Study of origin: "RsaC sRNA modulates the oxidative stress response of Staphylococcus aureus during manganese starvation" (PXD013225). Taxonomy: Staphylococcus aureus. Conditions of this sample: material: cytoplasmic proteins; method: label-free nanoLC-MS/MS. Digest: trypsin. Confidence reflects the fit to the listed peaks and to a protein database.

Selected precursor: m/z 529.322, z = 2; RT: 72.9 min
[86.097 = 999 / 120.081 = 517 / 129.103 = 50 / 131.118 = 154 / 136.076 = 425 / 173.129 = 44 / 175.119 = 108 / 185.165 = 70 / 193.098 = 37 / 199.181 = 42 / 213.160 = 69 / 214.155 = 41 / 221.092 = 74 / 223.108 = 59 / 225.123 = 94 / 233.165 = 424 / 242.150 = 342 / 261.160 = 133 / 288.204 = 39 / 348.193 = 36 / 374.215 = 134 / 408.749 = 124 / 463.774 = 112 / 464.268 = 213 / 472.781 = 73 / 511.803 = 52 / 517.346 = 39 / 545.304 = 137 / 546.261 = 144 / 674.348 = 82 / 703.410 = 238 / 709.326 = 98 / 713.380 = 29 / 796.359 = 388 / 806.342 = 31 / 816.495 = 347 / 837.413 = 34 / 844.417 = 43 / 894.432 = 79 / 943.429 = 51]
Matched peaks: imm. L/I (86.097); y1 (175.119); a2 (214.155); b2-NH3 (225.123); b2 (242.150); y7 2+ (408.749); y8-H2O 2+ (463.774); y8-NH3 2+ (464.268); y8 2+ (472.781); y4 (517.346); y6 (703.410); y7 (816.495)
Proposed peptide: IQIGEKLTR
Reliability: 99%
Modifications: none
Share of listed intensity explained: 44%
Observed mass: 1056.629 Da
Probably co-isolated: LFSYGDAQR, 2+, precursor 528.76. Ions: b2 (261.160); b3 (348.193); y3 (374.215); y5 (546.261); y6 (709.326); y7 (796.359); y8 (943.429)